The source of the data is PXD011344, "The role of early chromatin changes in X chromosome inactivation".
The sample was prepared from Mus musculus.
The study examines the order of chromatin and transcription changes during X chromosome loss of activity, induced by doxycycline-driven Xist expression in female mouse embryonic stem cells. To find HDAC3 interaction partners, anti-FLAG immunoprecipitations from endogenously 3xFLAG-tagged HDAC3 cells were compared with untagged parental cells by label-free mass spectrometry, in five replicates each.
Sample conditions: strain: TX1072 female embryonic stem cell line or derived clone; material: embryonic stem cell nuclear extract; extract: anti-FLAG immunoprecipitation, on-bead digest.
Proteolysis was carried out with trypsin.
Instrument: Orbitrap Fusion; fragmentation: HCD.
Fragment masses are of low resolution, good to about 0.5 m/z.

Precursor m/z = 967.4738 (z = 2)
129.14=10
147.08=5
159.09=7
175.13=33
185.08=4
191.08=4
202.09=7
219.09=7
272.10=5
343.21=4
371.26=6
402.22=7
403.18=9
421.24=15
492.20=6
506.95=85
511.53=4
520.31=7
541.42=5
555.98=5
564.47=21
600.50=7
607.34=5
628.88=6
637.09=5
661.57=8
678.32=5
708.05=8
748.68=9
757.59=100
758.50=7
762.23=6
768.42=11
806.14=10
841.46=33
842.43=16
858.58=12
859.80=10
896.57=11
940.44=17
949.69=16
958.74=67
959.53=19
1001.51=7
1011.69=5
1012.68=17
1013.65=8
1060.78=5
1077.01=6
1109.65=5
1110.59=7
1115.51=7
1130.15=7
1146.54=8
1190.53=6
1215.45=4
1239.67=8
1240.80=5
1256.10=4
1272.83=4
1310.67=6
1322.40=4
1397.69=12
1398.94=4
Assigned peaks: {"y1": 175.13, "y3": 402.22, "y8": 1012.68, "y8²⁺": 506.95, "y9²⁺": 564.47, "y10²⁺": 628.88, "y12²⁺": 708.05, "y13²⁺": 757.59, "y15²⁺": 858.58, "b2": 219.09, "b4": 421.24, "b5": 520.31, "b6": 607.34, "b7": 678.32, "y4-NH3": 541.42, "y6-NH3": 768.42, "y7-NH3": 896.57, "y9-H2O": 1109.65, "y9-NH3": 1110.59, "y10-NH3": 1239.67, "y11-NH3": 1310.67, "y12-NH3": 1397.69, "y13-H2O²⁺": 748.68, "y14-H2O²⁺": 806.14, "b4-H2O": 403.18, "a2": 191.08, "a5": 492.20, "p-H2O²⁺": 958.74, "y8 isotope": 1013.65, "y10-NH3 isotope": 1240.80}
Call: SMSDVSAEDVQNLRQVR, 0.99
Elemental formula: C77H132N26O30S
Explained intensity: 65%
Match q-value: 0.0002